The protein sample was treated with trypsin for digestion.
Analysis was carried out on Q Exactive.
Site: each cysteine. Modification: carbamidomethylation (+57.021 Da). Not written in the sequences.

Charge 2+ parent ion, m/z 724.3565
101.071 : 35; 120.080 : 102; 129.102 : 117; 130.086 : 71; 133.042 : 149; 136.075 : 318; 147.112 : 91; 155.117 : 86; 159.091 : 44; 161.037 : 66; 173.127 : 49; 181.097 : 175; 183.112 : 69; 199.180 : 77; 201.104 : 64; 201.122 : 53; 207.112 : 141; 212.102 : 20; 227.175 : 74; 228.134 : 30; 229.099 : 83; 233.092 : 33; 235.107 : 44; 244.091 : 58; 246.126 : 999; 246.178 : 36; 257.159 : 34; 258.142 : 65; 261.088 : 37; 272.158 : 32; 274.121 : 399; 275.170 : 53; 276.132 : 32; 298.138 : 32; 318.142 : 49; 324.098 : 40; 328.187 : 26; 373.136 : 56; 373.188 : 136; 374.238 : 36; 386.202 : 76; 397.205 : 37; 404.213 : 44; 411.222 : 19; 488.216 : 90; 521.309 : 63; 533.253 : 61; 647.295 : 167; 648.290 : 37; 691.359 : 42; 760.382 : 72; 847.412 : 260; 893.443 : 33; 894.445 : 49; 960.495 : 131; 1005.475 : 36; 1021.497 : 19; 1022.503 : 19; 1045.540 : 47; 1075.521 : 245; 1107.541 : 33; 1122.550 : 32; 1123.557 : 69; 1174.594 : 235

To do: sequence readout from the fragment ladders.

The neutral mass calculated from the precursor m/z 724.3565 and charge 2+ is 1446.698 Da.

We read the y series from the C-terminus, starting from water plus a proton (19.018):
y1 147.112: +128.094 = K
y2 275.170: +128.058 = Q
y3 404.213: +129.043 = E
y4 533.253: +129.040 = E
y5 647.295: +114.042 = N
y6 760.382: +113.087 = L/I
y7 847.412: +87.030 = S
y8 960.495: +113.083 = L/I
y9 1075.521: +115.026 = D
y10 1174.594: +99.073 = V
Step from the final y ion to the whole peptide (MH+): 273.11 = tentatively C(+57.02) + L/I, or S + W, order unknown

b-ion ladder, read starting at the N-terminus, from a single proton (1.007):
b2 274.121: +273.114 = tentatively C(+57.02) + L/I, or S + W, order unknown
b3 373.188: +99.067 = V
b4 488.216: +115.028 = D

Reading, N- to C-terminus: [gap 273.114]VDLSLNEEQK (unresolved stretches are given as masses). Mass does not tell L from I, so L stands for either.

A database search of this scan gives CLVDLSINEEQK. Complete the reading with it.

273.114 = C(cam)L (calculated 273.115)
Peptide mass: 1446.702 Da (calculated).

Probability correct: 99%
Explained peaks: 101.071 [immonium Q], 129.102 [y1-H2O], 130.086 [y1-NH3], 133.042 [a1], 147.112 [y1], 173.127 [int(LS-CO)], 183.112 [int(LS-H2O)], 201.122 [int(LS)], 228.134 [int(IN)], 244.091 [int(NE)], 246.126 [a2], 257.159 [y2-H2O], 258.142 [y2-NH3], 274.121 [b2], 275.170 [y2], 328.187 [int(LVD)], 373.136 [int(NEE)], 373.188 [b3], 386.202 [y3-H2O], 404.213 [y3], 488.216 [b4], 533.253 [y4], 647.295 [y5], 760.382 [y6], 847.412 [y7], 960.495 [y8], 1075.521 [y9], 1174.594 [y10]